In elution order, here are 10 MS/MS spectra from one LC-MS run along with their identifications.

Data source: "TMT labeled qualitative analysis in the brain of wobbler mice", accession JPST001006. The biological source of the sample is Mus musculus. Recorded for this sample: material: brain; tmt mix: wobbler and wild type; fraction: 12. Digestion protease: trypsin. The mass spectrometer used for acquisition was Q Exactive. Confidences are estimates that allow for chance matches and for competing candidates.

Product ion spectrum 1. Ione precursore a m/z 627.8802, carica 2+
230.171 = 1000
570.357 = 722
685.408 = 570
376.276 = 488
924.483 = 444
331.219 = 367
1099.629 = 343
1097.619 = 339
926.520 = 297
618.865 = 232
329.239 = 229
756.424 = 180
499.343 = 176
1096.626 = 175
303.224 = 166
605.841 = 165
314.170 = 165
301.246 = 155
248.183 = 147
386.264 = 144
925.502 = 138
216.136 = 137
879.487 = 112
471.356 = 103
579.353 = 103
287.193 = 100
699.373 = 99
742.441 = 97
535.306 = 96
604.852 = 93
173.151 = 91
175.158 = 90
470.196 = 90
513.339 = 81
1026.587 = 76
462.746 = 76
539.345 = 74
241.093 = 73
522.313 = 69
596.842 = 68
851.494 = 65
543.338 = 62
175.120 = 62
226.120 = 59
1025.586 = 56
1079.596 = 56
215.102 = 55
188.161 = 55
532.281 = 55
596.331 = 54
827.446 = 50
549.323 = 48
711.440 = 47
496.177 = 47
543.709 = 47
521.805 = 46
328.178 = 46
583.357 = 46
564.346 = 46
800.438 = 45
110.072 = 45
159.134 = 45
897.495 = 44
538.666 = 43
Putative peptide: [TMT6plex]-VGIADGHK[TMT6plex] 99%
Molecular formula: C50[13C]8H97N13[15N]2O15
Cleavages seen: 6 of 7
Identified fragments: 230.171 (whole tag), 570.357 (y3), 685.408 (b5), 376.276 (y1), 926.520 (y7), 618.865 (p-H2O++), 329.239 (b1), 756.424 (y5), 499.343 (b3), 301.246 (a1), 386.264 (b2), 879.487 (b7), 471.356 (a3), 742.441 (b6), 513.339 (y2), 851.494 (y6-H2O), 110.072 (imm H)

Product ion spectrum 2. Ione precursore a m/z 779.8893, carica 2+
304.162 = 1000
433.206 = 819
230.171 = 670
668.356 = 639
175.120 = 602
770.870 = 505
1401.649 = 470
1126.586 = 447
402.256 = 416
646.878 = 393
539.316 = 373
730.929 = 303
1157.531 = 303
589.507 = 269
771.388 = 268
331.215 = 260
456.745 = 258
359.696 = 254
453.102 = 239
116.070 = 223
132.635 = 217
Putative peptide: [TMT6plex]-TAHEIMVDEER 99%
Molecular formula: C62[13C]4H108N17[15N]O23S
Cleavages seen: 8 of 10
Identified fragments: 304.162 (y2), 433.206 (y3), 230.171 (whole tag), 668.356 (b4), 175.120 (y1), 1126.586 (b8), 402.256 (b2), 539.316 (b3), 1157.531 (y9), 771.388 (p-NH3++), 331.215 (b1), 456.745 (b6++)

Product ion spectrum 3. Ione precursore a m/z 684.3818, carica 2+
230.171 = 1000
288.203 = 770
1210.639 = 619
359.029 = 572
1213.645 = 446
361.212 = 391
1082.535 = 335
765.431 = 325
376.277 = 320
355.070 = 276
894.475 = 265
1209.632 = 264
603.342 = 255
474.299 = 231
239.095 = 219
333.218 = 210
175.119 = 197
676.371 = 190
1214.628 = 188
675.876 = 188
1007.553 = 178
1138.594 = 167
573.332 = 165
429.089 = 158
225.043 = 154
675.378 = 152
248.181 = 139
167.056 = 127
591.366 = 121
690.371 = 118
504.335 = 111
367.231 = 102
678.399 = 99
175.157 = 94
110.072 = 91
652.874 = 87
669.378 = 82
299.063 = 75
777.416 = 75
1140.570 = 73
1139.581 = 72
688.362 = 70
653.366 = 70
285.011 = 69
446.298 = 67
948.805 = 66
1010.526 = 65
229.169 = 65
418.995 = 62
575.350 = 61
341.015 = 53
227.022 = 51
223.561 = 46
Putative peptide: [TMT6plex]-MLESSSQK[TMT6plex] 99%
Molecular formula: C52[13C]8H104N12[15N]2O19S
Cleavages seen: 7 of 7
Identified fragments: 230.171 (whole tag), 361.212 (b1), 765.431 (y5), 376.277 (y1), 894.475 (y6), 603.342 (b3), 474.299 (b2), 333.218 (a1), 675.876 (p-NH3++), 1007.553 (y7), 675.378 (p-H2O++), 591.366 (y3), 690.371 (b4), 504.335 (y2), 678.399 (y4), 446.298 (a2), 575.350 (a3)

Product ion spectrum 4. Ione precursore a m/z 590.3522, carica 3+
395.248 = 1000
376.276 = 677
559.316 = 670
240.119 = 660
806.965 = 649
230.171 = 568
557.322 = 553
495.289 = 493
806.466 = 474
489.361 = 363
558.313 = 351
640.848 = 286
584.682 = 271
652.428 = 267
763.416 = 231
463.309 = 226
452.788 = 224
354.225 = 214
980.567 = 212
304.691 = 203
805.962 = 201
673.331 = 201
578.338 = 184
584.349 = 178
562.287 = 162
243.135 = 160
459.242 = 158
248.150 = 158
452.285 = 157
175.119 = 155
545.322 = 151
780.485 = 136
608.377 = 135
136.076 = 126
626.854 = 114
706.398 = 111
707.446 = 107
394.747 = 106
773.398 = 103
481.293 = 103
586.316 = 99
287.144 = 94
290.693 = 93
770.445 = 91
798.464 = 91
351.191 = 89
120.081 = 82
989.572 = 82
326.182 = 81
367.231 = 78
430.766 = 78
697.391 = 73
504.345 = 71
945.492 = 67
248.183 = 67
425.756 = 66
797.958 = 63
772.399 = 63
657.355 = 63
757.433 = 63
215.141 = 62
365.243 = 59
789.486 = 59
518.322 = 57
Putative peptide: [TMT6plex]-K[TMT6plex]SDAEQYLK[TMT6plex] 99%
Molecular formula: C71[13C]12H136N15[15N]3O23
Cleavages seen: 6 of 8
Identified fragments: 395.248 (b3++), 376.276 (y1), 559.316 (b6++), 230.171 (whole tag), 495.289 (b5++), 489.361 (y2), 640.848 (b7++), 584.682 (p-NH3+++), 652.428 (y3), 980.567 (y6), 584.349 (p-H2O+++), 780.485 (y4), 136.076 (imm Y), 989.572 (b5), 430.766 (b4++), 697.391 (b8++), 789.486 (b3)

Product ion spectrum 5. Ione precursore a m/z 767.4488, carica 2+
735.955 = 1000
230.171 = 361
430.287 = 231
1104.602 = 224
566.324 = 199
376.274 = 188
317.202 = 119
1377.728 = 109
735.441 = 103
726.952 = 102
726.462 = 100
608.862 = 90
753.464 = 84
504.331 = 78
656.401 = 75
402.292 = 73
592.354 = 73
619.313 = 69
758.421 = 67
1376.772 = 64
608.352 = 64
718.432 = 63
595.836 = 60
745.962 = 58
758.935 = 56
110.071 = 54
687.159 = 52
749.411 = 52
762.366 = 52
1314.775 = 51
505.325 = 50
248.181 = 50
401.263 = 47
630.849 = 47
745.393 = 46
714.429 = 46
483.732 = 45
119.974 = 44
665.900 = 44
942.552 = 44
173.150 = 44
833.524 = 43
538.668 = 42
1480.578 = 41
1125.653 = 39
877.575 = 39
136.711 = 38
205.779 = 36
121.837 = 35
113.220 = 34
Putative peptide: [TMT6plex]-SLPNSTLSEK[TMT6plex] 98%
Molecular formula: C61[13C]8H118N14[15N]2O22
Cleavages seen: 5 of 9
Identified fragments: 230.171 (whole tag), 430.287 (b2), 1104.602 (y8), 376.274 (y1), 317.202 (b1), 402.292 (a2), 592.354 (y3), 758.935 (p-NH3++), 505.325 (y2), 942.552 (b7)

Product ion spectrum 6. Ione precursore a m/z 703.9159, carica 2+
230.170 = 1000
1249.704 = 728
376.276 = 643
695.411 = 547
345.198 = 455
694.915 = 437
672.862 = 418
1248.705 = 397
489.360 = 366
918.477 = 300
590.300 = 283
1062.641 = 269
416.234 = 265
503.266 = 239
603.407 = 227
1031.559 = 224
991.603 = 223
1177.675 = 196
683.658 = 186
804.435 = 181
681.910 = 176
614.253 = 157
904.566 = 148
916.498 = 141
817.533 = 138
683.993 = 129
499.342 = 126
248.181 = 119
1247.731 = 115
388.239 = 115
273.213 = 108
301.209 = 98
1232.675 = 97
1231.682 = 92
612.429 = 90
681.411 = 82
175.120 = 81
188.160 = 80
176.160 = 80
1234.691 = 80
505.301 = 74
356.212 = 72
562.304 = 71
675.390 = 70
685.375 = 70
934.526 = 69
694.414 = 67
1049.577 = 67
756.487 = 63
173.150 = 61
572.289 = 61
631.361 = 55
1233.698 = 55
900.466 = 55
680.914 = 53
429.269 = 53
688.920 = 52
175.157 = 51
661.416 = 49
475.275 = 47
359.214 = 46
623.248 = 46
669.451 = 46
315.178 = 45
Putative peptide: [TMT6plex]-DASSLTNLK[TMT6plex] 99%
Molecular formula: C55[13C]8H109N13[15N]2O20
Cleavages seen: 7 of 8
Identified fragments: 230.170 (whole tag), 376.276 (y1), 695.411 (p-NH3++), 345.198 (b1), 694.915 (p-H2O++), 489.360 (y2), 918.477 (b7), 590.300 (b4), 1062.641 (y8), 416.234 (b2), 503.266 (b3), 603.407 (y3), 1031.559 (b8), 991.603 (y7), 804.435 (b6), 904.566 (y6), 817.533 (y5), 388.239 (a2), 562.304 (a4), 685.375 (b5-H2O), 572.289 (b4-H2O), 900.466 (b7-H2O), 475.275 (a3)

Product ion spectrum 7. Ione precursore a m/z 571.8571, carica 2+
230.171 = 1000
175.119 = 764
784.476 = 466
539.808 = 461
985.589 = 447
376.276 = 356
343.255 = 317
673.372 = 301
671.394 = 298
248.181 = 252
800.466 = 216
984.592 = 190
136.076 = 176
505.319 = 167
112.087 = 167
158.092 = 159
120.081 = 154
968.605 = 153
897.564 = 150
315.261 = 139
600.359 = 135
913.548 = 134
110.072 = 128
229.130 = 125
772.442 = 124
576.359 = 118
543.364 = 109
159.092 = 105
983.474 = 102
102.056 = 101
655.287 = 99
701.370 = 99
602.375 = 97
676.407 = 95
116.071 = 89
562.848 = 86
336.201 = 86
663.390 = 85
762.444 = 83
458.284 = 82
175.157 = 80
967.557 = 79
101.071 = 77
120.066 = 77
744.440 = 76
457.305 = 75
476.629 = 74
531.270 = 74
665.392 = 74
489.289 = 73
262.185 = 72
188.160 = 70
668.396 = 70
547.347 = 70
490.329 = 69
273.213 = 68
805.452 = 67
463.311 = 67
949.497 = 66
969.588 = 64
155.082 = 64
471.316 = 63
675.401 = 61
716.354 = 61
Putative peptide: [TMT6plex]-LQEALIAR 99%
Molecular formula: C48[13C]4H92N13[15N]O14
Cleavages seen: 7 of 7
Identified fragments: 230.171 (whole tag), 175.119 (y1), 784.476 (b5), 343.255 (b1), 671.394 (b4), 800.466 (y7), 112.087 (imm R-NH3), 158.092 (y1-NH3), 968.605 (b7), 897.564 (b6), 315.261 (a1), 600.359 (b3), 229.130 (y2-NH3), 543.364 (y5), 102.056 (imm E), 562.848 (p-H2O++), 101.071 (imm Q), 471.316 (b2)

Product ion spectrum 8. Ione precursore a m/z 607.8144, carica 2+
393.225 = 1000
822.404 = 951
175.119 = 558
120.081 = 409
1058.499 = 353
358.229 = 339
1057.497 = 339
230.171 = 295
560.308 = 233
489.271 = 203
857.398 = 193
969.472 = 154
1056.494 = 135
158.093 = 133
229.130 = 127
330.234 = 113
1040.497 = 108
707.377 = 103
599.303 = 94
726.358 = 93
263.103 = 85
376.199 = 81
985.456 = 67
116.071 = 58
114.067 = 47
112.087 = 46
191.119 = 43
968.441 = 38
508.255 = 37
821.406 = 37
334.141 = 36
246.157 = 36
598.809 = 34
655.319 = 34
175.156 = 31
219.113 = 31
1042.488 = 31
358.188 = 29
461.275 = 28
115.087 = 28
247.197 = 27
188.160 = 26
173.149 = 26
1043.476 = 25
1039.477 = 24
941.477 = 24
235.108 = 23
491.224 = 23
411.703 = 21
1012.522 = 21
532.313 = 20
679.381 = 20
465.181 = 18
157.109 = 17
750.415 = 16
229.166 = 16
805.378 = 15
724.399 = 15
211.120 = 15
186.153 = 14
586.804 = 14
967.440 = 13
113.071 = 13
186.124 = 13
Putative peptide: [TMT6plex]-QMAFDFAR 99%
Molecular formula: C52[13C]4H84N13[15N]O14S
Cleavages seen: 7 of 7
Identified fragments: 393.225 (y3), 822.404 (b5), 175.119 (y1), 120.081 (imm F), 358.229 (b1), 230.171 (whole tag), 560.308 (b3), 489.271 (b2), 857.398 (y7), 969.472 (b6), 158.093 (y1-NH3), 229.130 (y2-NH3), 330.234 (a1), 707.377 (b4), 599.303 (p-NH3++), 726.358 (y6), 263.103 (int FD), 376.199 (y3-NH3), 112.087 (imm R-NH3), 191.119 (int AF-CO), 508.255 (y4), 334.141 (int AFD), 246.157 (y2), 598.809 (p-H2O++), 655.319 (y5), 219.113 (int AF), 461.275 (a2), 941.477 (a6), 235.108 (int FD-CO), 491.224 (y4-NH3), 532.313 (a3), 679.381 (a4), 465.181 (int MAFD), 157.109 (y1-H2O), 805.378 (b5-NH3)

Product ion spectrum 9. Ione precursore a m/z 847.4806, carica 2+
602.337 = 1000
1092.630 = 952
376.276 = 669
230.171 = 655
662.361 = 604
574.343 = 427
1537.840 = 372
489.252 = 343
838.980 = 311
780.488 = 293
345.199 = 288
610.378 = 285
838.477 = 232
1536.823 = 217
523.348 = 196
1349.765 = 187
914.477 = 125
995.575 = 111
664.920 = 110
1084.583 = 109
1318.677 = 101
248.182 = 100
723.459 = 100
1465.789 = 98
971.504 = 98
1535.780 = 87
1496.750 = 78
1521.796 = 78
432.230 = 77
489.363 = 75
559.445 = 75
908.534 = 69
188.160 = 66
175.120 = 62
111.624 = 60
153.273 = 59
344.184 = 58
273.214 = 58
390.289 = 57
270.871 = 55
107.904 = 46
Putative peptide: [TMT6plex]-DSGLPSQGLSFK[TMT6plex] 99%
Molecular formula: C70[13C]8H126N16[15N]2O23
Cleavages seen: 11 of 11
Identified fragments: 602.337 (b4), 1092.630 (y8), 376.276 (y1), 230.171 (whole tag), 574.343 (a4), 489.252 (b3), 838.980 (p-NH3++), 780.488 (y5), 345.199 (b1), 610.378 (y3), 838.477 (p-H2O++), 523.348 (y2), 1349.765 (y11), 914.477 (b7), 995.575 (y7), 1084.583 (b9), 1318.677 (b11), 723.459 (y4), 971.504 (b8), 432.230 (b2), 908.534 (y6)

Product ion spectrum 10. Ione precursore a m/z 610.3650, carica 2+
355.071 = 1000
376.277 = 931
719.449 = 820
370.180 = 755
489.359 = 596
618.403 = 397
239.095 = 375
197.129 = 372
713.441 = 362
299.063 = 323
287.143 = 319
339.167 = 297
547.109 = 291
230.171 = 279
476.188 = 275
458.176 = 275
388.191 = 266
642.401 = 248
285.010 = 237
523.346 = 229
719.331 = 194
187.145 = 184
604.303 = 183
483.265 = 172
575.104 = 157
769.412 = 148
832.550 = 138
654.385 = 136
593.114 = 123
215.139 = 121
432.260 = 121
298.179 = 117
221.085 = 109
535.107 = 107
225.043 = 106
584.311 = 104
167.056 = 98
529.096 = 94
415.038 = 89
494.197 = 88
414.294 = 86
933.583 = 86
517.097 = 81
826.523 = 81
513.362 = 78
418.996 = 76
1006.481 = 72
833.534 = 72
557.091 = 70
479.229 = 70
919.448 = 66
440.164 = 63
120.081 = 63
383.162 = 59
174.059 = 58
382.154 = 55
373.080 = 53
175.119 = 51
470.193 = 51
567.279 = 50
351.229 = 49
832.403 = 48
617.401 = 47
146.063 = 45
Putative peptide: [Acetyl]-MITLTELK[TMT6plex] 99%
Molecular formula: C52[13C]4H99N10[15N]O16S
Cleavages seen: 7 of 7
Identified fragments: 376.277 (y1), 719.449 (y4), 370.180 (b3-H2O), 489.359 (y2), 618.403 (y3), 287.143 (b2), 230.171 (whole tag), 388.191 (b3), 483.265 (b4-H2O), 584.311 (b5-H2O), 933.583 (y6), 174.059 (b1), 146.063 (a1)
Further peaks fit a co-eluting peptide: [TMT6plex]-LAVEALSSLDGDLSGR (3+), giving 175.119 (y1), 414.294 (b2), 432.260 (y4), 513.362 (b3), 604.303 (y6), 642.401 (b4), 713.441 (b5), 719.331 (y7), 826.523 (b6), 919.448 (y9), 1006.481 (y10)